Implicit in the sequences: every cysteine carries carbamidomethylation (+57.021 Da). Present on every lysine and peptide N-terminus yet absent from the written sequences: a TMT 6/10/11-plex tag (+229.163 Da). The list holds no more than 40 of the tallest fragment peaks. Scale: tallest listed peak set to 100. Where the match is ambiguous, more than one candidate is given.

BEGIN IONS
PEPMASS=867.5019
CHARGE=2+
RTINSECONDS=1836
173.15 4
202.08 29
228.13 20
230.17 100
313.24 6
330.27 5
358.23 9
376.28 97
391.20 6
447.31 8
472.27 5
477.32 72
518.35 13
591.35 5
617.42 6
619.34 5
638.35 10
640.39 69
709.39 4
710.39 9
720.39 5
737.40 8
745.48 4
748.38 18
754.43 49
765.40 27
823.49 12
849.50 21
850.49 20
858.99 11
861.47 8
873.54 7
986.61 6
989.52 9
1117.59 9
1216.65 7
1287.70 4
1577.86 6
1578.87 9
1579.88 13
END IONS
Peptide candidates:
#1 QNFEIQQVAAK (high)
Mods: only the fixed ones | Chemical formula: C72[13C]8H130N18[15N]2O22 | Error: +0.9 ppm | Share of listed intensity explained: 46% | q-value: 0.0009 | Protein match: Leucyl aminopeptidase family protein (EU348_07515, A0A411DL26) | Residues: 66-76 | Residues the ladder does not order: none
Peak assignments:
mz,ion
230.17,intact tag
358.23,b(1)
376.28,y(1)
447.31,y(2)
472.27,b(2)
518.35,y(3)
591.35,a(3)
617.42,y(4)
619.34,b(3)
720.39,a(4)
745.48,y(5)
748.38,b(4)
858.99,precursor-NH3(2+)
861.47,b(5)
873.54,y(6)
986.61,y(7)
989.52,b(6)
1117.59,b(7)
1216.65,b(8)
1287.70,b(9)

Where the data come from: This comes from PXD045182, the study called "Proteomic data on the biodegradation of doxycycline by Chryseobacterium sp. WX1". The biological material was derived from Chryseobacterium sp. P567. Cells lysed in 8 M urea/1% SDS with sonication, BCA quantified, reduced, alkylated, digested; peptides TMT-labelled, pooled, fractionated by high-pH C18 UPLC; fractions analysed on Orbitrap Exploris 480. The enzyme used for digestion was trypsin. Fragment spectra were generated by HCD and measured on Orbitrap Exploris 480.